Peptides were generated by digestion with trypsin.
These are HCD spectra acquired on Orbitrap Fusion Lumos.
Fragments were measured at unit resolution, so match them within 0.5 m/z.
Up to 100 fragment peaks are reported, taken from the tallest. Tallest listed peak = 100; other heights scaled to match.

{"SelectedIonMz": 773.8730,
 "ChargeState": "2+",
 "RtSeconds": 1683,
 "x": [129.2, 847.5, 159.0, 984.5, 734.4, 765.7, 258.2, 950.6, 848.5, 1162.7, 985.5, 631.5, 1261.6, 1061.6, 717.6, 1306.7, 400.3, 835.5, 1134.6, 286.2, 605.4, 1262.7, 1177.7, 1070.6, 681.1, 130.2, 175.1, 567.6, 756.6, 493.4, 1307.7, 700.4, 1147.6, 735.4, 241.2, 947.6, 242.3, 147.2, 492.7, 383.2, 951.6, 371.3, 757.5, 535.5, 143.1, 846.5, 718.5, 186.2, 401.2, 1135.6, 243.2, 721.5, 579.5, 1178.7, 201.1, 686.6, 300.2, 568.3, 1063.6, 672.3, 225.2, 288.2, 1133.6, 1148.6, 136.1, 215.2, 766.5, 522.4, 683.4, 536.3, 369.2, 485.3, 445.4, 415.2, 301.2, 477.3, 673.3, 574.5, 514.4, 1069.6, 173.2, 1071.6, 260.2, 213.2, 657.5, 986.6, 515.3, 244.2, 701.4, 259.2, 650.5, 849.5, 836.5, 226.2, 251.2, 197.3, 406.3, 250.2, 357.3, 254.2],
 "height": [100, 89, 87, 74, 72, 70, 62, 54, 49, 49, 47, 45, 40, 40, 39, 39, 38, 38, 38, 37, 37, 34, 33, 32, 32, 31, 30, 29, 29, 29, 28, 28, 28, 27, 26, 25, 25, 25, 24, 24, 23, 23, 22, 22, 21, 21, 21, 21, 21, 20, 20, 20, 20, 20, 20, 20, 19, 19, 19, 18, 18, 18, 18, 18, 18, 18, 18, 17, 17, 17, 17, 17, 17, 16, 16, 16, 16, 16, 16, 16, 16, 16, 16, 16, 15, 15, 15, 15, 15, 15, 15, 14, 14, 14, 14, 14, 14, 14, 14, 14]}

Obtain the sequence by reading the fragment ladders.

From precursor m/z 773.8730 and charge 2+, the neutral mass comes to 1545.731 Da.

Take water plus a proton (19.018) as the start and read the y series from the C-terminus:
y1 175.1: +156.1 = R
y(n) 406.3: +231.2 = a gap, perhaps A + C(+57.02)
y(n) 477.3: +71.0 = A
y(n) 605.4: +128.1 = K/Q
y(n) 734.4: +129.0 = E
y(n) 847.5: +113.1 = L/I
y(n) 984.5: +137.0 = H
y(n) 1147.6: +163.1 = Y
y(n) 1261.6: +114.0 = N
From the last y ion to the intact peptide (MH+): 285.1 = a gap, perhaps E + R, or V + W

Starting from a proton (1.007), the b series reads from the N-terminus:
b2 286.2: +285.2 = a gap, perhaps E + R, or V + W
b3 400.3: +114.1 = N
b5 700.4: +300.1 = a gap, perhaps H + Y, or N + W
b(n) 1070.6: +370.2 = a stretch that the mass alone does not identify

These singly charged ions give only part of the sequence: {285.2}NYHLE(K/Q)A{231.2}R. I and L are not distinguished.

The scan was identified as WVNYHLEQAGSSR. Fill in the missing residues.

285.2 Da is WV, whose residues add up to 285.148.
231.2 Da is GSS, whose residues add up to 231.086.
Calculated mass 1545.732 Da; observed 1545.731 Da.

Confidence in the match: 0.99
Identified fragments:
136.1: Y immonium
175.1: y1
258.2: a2
286.2: b2
383.2: b3-NH3
400.3: b3
406.3: y4
477.3: y5
574.5: y10^2
605.4: y6
631.5: y11^2
681.1: y12^2
683.4: b5-NH3
700.4: b5
701.4: b5 M+1
734.4: y7
735.4: y7 M+1
847.5: y8
848.5: y8 M+1
984.5: y9
985.5: y9 M+1
1070.6: b8
1071.6: b8 M+1
1147.6: y10
1148.6: y10 M+1
1261.6: y11
1262.7: y11 M+1